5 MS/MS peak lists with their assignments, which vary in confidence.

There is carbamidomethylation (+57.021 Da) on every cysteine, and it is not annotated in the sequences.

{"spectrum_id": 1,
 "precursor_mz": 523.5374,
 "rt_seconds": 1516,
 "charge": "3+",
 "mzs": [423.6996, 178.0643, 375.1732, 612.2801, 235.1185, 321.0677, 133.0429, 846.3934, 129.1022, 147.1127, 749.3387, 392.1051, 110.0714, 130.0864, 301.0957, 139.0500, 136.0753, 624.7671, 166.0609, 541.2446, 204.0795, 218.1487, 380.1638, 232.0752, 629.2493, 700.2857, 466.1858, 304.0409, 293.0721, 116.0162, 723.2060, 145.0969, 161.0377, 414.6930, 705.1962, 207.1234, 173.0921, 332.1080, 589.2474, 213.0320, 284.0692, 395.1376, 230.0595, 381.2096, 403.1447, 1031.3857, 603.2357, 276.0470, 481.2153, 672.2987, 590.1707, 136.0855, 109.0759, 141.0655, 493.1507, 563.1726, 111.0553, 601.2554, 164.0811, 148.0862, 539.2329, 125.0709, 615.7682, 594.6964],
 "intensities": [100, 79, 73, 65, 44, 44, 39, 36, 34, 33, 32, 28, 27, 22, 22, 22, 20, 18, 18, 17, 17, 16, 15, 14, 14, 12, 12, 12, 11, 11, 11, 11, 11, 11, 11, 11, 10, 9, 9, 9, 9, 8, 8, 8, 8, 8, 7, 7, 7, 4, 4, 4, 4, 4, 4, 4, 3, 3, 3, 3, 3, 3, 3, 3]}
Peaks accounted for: 110.0714 imm. H, 129.1022 y1-H2O, 130.0864 y1-NH3, 133.0429 a1, 136.0753 imm. Y, 147.1127 y1, 218.1487 y2, 293.0721 a2, 321.0677 b2, 381.2096 y3, 392.1051 b3, 395.1376 int(CYA), 541.2446 y4, 589.2474 y10++, 594.6964 b10++, 615.7682 y11-H2O++, 624.7671 y11++
Proposed peptides:
1. CCAAADP(+15.99)HECYAK [possible, 60%]
2. CCAAADPH(+15.99)ECYAK [unlikely, 10%]
Same sequence; the site is what is uncertain.

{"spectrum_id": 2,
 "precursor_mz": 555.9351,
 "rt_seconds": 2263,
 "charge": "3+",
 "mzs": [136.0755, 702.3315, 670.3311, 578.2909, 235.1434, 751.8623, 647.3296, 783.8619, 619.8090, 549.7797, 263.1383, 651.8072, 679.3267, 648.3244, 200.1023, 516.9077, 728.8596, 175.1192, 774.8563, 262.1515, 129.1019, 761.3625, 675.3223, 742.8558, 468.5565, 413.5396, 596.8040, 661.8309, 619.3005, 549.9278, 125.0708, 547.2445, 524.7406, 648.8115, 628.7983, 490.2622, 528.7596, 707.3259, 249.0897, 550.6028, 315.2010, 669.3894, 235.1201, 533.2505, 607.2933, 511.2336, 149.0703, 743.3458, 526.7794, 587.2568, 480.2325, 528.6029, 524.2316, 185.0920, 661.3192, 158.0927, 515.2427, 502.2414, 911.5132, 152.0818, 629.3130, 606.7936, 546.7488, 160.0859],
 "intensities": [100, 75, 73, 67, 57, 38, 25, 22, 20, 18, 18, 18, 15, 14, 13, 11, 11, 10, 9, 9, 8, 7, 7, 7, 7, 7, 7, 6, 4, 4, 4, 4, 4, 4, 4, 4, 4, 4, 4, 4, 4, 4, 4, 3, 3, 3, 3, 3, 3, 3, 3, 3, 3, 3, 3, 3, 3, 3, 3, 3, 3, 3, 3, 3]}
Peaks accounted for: 136.0755 imm. Y, 158.0927 y1-NH3, 175.1192 y1, 235.1434 a2, 249.0897 int(TM(+15.99)), 262.1515 y2, 263.1383 b2, 468.5565 y12+++, 490.2622 y4, 515.2427 b9-H2O++, 549.7797 y9++, 549.9278 precursor-H2O+++, 578.2909 y10++, 619.3005 y5, 619.8090 y11-CH4SO++, 651.8072 y11++, 670.3311 y12-CH4SO++, 702.3315 y12++, 751.8623 y13-CH4SO++, 774.8563 y13-H2O++, 783.8619 y13++
Proposed peptides:
1. VYTM(+15.99)GPPREELS(+27.99)SR [likely, 80%]
2. VYTM(+15.99)GPPREELSS(+27.99)R [unlikely, 5%]
Same sequence; the site is what is uncertain.

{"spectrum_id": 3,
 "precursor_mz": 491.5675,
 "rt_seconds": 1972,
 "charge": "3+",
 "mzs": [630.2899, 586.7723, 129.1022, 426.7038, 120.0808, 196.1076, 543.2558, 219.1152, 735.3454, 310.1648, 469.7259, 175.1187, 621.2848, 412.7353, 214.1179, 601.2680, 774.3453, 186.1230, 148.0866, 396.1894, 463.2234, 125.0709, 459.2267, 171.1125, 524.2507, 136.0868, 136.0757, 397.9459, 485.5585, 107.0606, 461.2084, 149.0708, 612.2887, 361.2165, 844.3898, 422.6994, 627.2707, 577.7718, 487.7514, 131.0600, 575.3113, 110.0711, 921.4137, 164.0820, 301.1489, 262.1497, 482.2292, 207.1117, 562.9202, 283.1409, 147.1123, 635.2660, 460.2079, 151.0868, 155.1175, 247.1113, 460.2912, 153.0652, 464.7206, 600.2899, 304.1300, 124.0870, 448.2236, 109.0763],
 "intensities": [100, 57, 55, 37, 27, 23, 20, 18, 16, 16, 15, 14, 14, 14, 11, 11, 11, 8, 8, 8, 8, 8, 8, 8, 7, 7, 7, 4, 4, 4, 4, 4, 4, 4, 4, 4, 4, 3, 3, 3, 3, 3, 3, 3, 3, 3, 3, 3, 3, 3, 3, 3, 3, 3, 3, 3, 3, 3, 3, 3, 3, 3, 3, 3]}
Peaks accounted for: 120.0808 imm. F, 151.0868 y3-H2O++, 175.1187 y1, 186.1230 a2, 196.1076 b2-H2O, 214.1179 b2, 262.1497 y2, 283.1409 b3-H2O, 301.1489 b3, 310.1648 y6++, 396.1894 y8++, 461.2084 y9-NH3++, 463.2234 y5, 469.7259 y9++, 485.5585 precursor-H2O+++, 543.2558 y10++, 586.7723 y11++, 621.2848 y12-H2O++, 630.2899 y12++, 774.3453 y8-NH3, 921.4137 y9-NH3
Proposed peptides:
1. (+27.99)-GKSSFFGDRGSGSR [likely, 70%]
2. GK(+27.99)SSFFGDRGSGSR [unlikely, 15%]
Same sequence; the site is what is uncertain.
Protein: ATP-dependent RNA helicase DDX3X (Ddx3x, Q62167)
Protein's organism: Mus musculus

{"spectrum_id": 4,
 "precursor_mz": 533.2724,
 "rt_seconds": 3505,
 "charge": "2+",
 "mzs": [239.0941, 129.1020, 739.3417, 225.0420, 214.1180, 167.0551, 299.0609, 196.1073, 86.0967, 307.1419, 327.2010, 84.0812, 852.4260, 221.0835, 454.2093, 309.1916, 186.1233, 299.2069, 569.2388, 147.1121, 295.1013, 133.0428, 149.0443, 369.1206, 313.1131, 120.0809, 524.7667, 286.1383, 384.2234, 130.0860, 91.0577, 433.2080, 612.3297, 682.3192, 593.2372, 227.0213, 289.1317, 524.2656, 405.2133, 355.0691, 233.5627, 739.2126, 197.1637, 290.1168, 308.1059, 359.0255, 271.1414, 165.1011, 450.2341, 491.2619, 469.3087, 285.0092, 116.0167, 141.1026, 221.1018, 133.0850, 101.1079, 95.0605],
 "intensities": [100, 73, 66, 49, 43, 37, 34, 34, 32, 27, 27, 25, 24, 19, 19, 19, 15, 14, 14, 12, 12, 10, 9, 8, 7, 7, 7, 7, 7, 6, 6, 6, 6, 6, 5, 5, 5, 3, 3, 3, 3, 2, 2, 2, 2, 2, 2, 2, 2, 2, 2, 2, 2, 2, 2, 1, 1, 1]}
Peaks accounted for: 84.0812 imm. K-NH3, 86.0967 imm. L/I, 101.1079 imm. K, 120.0809 imm. F, 129.1020 y1-H2O, 130.0860 y1-NH3, 133.0428 imm. C(cam), 147.1121 y1, 186.1233 a2, 196.1073 b2-H2O, 214.1180 b2, 286.1383 int(GLD), 289.1317 y2-H2O, 290.1168 y2-NH3, 299.2069 a3, 307.1419 y2, 308.1059 int(FC), 309.1916 b3-H2O, 327.2010 b3, 384.2234 b4, 433.2080 int(GLDF), 454.2093 y3, 524.2656 precursor-H2O++, 569.2388 y4, 612.3297 b6, 682.3192 y5, 739.3417 y6, 852.4260 y7
Proposed peptides:
1. (+27.99)-GKIGLDFCK [probable, 85%]
Explained intensity: 60%
Stretches of unproven order: G1-K2

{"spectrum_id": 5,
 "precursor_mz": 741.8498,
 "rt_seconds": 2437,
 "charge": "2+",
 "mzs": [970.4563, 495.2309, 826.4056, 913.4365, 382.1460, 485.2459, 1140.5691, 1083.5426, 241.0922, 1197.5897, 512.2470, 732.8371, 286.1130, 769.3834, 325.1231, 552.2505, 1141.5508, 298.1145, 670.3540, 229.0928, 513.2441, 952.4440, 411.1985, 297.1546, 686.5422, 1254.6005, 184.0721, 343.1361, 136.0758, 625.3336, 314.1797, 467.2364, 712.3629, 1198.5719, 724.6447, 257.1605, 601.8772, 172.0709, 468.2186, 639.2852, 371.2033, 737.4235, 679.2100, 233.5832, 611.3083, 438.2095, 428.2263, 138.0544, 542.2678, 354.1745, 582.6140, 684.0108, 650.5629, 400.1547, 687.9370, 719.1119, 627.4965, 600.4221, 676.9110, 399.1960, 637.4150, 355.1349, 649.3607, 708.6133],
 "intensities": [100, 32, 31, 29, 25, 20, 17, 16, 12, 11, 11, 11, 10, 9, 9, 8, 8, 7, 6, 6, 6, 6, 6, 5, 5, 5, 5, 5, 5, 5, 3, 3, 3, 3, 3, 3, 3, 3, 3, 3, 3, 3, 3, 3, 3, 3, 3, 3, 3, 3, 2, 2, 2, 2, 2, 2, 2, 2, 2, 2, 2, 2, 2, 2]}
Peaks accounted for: no assignments
Proposed peptides: no peptide assigned

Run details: The study's record names Homo sapiens and Mus musculus. The study maps the composition of the excitatory synapse by proteomics of postsynaptic density (PSD) preparations from human iPSC-derived induced neurons and third-trimester fetal human cortex. It also maps the interactors of the neurodevelopmental disorder proteins CUL3 and DDX3X by immunoprecipitation from adult mouse cortex, with IgG as control. The digesting enzyme was trypsin. Acquisition: HCD on Q Exactive.